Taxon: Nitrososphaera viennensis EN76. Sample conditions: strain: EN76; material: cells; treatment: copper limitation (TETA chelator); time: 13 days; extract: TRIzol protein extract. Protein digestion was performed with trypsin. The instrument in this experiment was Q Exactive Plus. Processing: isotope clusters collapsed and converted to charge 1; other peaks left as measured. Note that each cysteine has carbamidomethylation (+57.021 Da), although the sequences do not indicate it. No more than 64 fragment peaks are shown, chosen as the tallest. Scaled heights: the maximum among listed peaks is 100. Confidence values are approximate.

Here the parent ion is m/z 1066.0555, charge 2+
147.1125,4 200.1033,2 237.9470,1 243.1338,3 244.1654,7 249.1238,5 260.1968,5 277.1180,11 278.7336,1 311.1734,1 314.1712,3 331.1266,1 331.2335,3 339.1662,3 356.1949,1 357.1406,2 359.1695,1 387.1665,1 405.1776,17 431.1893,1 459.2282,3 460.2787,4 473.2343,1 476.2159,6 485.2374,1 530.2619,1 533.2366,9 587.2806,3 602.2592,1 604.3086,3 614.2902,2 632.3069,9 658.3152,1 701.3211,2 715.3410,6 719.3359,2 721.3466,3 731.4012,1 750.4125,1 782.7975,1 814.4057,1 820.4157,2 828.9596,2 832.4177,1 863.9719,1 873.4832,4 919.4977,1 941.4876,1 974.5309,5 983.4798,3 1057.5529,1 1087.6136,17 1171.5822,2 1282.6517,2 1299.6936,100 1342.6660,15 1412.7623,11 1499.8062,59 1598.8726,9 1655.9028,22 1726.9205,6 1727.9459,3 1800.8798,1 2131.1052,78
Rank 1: FEQAGVSLPDLTAARDEALK 99%
Mods: none | Formula: C93H151N25O32 | Calculated monoisotopic mass: 2130.0957 Da | Error: +0.4 ppm | Bonds covered: 15 of 19 | Protein match: Uncharacterized protein (NVIE_012550, A0A060HIZ1) | Position in protein: 299-318 | Species: Nitrososphaera viennensis | Order not fixed by the main ion series: F1-E2, P9-D10, R15-D16
Annotation:
mz,ion
147.1125,y1
200.1033,internal QA
249.1238,a2
260.1968,y2
277.1180,b2
314.1712,internal EAL
331.2335,y3
356.1949,internal QAGV
387.1665,b3-18
405.1776,b3
460.2787,y4
476.2159,b4
533.2366,b5
604.3086,a6
614.2902,b6-18
632.3069,b6
701.3211,b7-18
719.3359,b7
731.4012,y6
750.4125,y14(2+)
814.4057,b8-18
832.4177,b8
863.9719,y17(2+)
873.4832,y8
919.4977,y18-17(2+)
974.5309,y9
1057.5529,precursor-17(2+)
1087.6136,y10
1282.6517,y12-17
1299.6936,y12
1412.7623,y13
1499.8062,y14
1598.8726,y15
1655.9028,y16
1726.9205,y17
1800.8798,b17
2131.1052,precursor